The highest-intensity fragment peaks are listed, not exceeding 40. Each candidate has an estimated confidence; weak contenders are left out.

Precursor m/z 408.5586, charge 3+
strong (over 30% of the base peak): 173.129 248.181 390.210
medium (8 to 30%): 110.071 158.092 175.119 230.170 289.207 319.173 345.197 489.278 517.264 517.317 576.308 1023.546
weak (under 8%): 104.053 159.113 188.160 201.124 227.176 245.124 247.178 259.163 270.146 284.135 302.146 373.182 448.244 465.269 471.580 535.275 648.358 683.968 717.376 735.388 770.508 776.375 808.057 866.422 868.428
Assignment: [+229.1629]-SISMSVAGSR
Est. probability: 99%
Lower-ranked matches: nothing close
Modified residues: a TMT 6/10/11-plex tag on the N-terminus
Mass error: -0.2 ppm
Share of listed intensity explained: 56%
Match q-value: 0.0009
Species: Homo sapiens
Neutral mass: 1222.654 Da
Peak labels:
- M immonium, 104.05
- y1-NH3, 158.09
- int(IS-CO), 173.13
- y1, 175.12
- int(IS), 201.12
- whole tag, 230.17
- y2-NH3, 245.12
- a1, 289.21
- y3-NH3, 302.15
- y3, 319.17
- y4-NH3, 373.18
- y4, 390.21
- y5, 489.28
- b3, 517.32
- y6, 576.31
- b4, 648.36
- b5-H2O, 717.38
- b5, 735.39
- y8-H2O, 776.38

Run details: organism=Homo sapiens. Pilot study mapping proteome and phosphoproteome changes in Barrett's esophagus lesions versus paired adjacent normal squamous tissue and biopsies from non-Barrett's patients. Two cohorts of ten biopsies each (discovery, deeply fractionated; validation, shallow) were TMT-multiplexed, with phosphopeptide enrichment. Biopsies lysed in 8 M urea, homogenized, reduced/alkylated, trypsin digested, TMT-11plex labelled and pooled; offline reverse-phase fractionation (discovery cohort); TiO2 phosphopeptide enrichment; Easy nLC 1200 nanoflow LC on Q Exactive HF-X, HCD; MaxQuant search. Recorded for this sample: material: esophageal biopsy; multiplexed: Barrett's esophagus, paired adjacent normal and non-Barrett's control biopsies. Protein cleavage by trypsin. MS/MS acquired on Q Exactive HF-X. These are deconvoluted peaks, so an ion of higher charge, the precursor included, can appear at its 1+ m/z.